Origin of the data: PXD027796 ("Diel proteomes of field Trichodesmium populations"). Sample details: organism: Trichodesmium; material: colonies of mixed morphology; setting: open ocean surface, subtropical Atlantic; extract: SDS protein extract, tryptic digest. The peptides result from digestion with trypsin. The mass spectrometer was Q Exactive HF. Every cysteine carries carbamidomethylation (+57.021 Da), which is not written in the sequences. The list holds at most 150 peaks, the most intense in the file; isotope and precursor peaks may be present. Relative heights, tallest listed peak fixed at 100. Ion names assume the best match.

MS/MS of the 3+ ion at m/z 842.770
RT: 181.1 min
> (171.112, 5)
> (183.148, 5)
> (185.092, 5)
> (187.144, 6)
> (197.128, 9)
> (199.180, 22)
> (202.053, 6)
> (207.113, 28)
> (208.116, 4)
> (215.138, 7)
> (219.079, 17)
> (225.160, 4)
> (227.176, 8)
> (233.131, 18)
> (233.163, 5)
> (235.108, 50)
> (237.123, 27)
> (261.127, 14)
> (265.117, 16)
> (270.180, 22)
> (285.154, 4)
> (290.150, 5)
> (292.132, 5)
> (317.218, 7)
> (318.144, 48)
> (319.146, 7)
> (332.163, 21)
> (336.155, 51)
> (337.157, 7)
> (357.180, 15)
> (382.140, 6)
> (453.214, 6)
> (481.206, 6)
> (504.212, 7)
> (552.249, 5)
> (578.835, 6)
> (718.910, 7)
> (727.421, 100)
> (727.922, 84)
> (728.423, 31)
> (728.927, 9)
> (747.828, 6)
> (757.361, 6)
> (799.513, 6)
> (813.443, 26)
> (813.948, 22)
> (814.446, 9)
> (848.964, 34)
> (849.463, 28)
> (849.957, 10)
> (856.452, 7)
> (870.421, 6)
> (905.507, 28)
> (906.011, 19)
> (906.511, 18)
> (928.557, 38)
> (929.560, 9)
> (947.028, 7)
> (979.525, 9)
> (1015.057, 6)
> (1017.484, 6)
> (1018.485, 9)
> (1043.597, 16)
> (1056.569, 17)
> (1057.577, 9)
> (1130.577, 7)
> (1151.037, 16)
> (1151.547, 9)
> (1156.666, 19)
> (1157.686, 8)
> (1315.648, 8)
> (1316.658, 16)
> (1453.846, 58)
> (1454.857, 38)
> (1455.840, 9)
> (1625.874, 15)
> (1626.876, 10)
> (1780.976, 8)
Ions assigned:
y3 +GLK 317.218
y7 799.513
y8 +E 928.557
y10 +LD 1156.666
y10²⁺ 578.835
y13 +PSI 1453.846
y13²⁺ 727.421
y15 +GD 1625.874
y15²⁺ 813.443
y16²⁺ +A 848.964
y17²⁺ +L 905.507
b2 +YA 235.108
b3 +T 336.155
y13-NH3²⁺ 718.910
b3-H2O 318.144
b4-H2O 481.206
b5-H2O 552.249
a2 207.113
internal GL 171.112
internal PS 185.092
internal IL-CO 199.180
internal AM[+15.9949] 219.079
internal IL 227.176
internal M[+15.9949]L-CO 233.131
internal TY-CO 237.123
internal M[+15.9949]L 261.127
internal TY 265.117
internal LNG 285.154
internal AM[+15.9949]L 332.163
internal YAM[+15.9949] 382.140
a2 iso1 208.116
b3-H2O iso1 319.146
b3 iso1 337.157
y13²⁺ iso1 727.922
y13²⁺ iso2 728.423
y13²⁺ iso3 728.927
y15²⁺ iso1 813.948
y15²⁺ iso2 814.446
y16²⁺ iso1 849.463
y17²⁺ iso1 906.011
y17²⁺ iso2 906.511
y8 iso1 929.560
y13 iso1 1454.857
y15 iso1 1626.876
Best candidate: YATYAM[+15.9949]LAGDPSILDERVLNGLK, very high
Modifications: oxidation on M6 | Monoisotopic mass: 2525.2836 Da | Backbone bonds with an ion: 10 of 22 | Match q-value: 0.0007 | Measured neutral mass: 2525.288 Da | Order taken from the database: Y1-A2, Y4-M6, G9-D10, P11-I13, L14-D15, R17-N20, G21-K23